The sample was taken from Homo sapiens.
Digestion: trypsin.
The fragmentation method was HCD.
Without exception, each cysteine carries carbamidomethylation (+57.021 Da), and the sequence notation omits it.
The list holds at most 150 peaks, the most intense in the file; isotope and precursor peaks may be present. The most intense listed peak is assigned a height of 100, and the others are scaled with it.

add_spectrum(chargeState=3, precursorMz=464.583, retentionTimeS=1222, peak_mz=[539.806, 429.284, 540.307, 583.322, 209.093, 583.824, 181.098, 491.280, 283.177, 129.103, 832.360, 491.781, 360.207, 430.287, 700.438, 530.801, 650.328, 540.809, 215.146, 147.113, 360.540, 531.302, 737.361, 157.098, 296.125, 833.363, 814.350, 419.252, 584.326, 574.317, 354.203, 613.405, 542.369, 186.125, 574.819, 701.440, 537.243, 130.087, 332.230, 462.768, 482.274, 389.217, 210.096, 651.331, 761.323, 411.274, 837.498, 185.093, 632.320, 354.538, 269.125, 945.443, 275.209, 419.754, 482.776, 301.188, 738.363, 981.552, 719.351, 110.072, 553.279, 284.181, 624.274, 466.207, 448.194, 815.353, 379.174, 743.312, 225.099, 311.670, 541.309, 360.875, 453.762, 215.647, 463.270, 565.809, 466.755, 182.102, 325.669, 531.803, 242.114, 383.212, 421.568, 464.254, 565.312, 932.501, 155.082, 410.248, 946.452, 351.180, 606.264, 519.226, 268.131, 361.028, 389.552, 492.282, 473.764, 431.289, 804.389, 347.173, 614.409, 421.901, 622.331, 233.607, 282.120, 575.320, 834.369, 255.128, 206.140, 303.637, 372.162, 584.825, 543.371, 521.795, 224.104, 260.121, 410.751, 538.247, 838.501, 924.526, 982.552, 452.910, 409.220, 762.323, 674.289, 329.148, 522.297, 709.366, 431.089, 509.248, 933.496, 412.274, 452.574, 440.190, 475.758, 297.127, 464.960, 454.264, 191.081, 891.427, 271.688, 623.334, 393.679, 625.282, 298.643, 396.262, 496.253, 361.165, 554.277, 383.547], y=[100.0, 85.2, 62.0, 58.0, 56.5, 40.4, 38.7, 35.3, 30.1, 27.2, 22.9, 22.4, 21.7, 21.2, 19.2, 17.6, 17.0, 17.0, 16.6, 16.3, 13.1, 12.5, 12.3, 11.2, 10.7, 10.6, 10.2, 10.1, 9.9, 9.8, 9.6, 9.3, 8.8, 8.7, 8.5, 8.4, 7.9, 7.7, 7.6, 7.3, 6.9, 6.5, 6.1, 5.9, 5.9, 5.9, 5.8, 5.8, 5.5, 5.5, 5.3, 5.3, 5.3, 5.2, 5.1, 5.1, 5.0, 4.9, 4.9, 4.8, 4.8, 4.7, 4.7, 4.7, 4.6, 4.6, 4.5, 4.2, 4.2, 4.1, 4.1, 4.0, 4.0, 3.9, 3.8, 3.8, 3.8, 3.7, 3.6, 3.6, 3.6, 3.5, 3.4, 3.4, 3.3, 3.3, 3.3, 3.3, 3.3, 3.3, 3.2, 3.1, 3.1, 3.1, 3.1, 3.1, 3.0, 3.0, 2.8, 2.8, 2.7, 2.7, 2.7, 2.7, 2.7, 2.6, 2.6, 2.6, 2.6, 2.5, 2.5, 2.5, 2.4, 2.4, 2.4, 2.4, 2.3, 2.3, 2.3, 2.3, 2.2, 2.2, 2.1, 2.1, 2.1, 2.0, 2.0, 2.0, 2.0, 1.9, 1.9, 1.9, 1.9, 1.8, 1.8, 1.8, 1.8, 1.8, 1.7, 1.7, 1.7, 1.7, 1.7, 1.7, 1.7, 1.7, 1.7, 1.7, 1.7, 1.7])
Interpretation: EPSPGSHSALPGKK [secure, 99%]
Elemental formula: C60H98N18O20
Calculated mass: 1390.7205 Da
Explained intensity: 80%
Bond coverage: 13 of 13
Source protein: Centrosomal protein of 72 kDa (CEP72, Q9P209)
Protein positions: 402-415
Protein's organism: Homo sapiens
Observed mass: 1390.727 Da
Order not shown by the fragments: none
Fragment annotation: 110.072 [imm. H]; 129.103 [y1-H2O]; 130.087 [y1-NH3]; 147.113 [y1]; 155.082 [internal PG]; 157.098 [internal PS-CO]; 185.093 [internal PS]; 186.125 [internal GK]; 209.093 [b2-H2O]; 210.096 [b2-H2O M+1]; 215.146 [y4^2]; 215.647 [y4^2 M+1]; 224.104 [internal SPG-H2O]; 225.099 [internal SH]; 242.114 [internal SPG]; 271.688 [y5^2]; 275.209 [y2]; 282.120 [internal GSH]; 283.177 [internal PGK]; 284.181 [internal PGK M+1]; 296.125 [b3-H2O]; 297.127 [b3-H2O M+1]; 329.148 [internal SPGS]; 332.230 [y3]; 360.207 [y11^3]; 360.540 [y11^3 M+1]; 360.875 [y11^3 M+2]; 379.174 [internal PGSH]; 389.217 [y12^3]; 389.552 [y12^3 M+1]; 396.262 [internal LPGK]; 409.220 [internal HSAL]; 410.248 [y8-H2O^2]; 410.751 [y8-H2O^2 M+1]; 411.274 [y4-H2O]; 412.274 [y4-H2O M+1]; 419.252 [y8^2]; 419.754 [y8^2 M+1]; 421.568 [y13^3]; 421.901 [y13^3 M+1]; 429.284 [y4]; 430.287 [y4 M+1]; 431.289 [y4 M+2]; 453.762 [y9-H2O^2]; 454.264 [y9-H2O^2 M+1]; 462.768 [y9^2]; 463.270 [y9^2 M+1]; 466.207 [internal PGSHS]; 482.274 [y10-H2O^2]; 482.776 [y10-H2O^2 M+1]; 491.280 [y10^2]; 491.781 [y10^2 M+1]; 492.282 [y10^2 M+2]; 530.801 [y11-H2O^2]; 531.302 [y11-H2O^2 M+1]; 531.803 [y11-H2O^2 M+2]; 537.243 [internal PGSHSA]; 538.247 [internal PGSHSA M+1]; 539.806 [y11^2]; 540.307 [y11^2 M+1]; 540.809 [y11^2 M+2]; 541.309 [y11^2 M+3]; 542.369 [y5]; 543.371 [y5 M+1]; 574.317 [y12-H2O^2]; 574.819 [y12-H2O^2 M+1]; 575.320 [y12-H2O^2 M+2]; 583.322 [y12^2]; 583.824 [y12^2 M+1]; 584.326 [y12^2 M+2]; 584.825 [y12^2 M+3]; 613.405 [y6]; 614.409 [y6 M+1]; 674.289 [b7-H2O]; 700.438 [y7]; 701.440 [y7 M+1]; 761.323 [b8-H2O]; 762.323 [b8-H2O M+1]; 832.360 [b9-H2O]; 833.363 [b9-H2O M+1]; 834.369 [b9-H2O M+2]; 837.498 [y8]; 838.501 [y8 M+1]; 924.526 [y9]; 945.443 [b10-H2O]; 946.452 [b10-H2O M+1]; 981.552 [y10]; 982.552 [y10 M+1]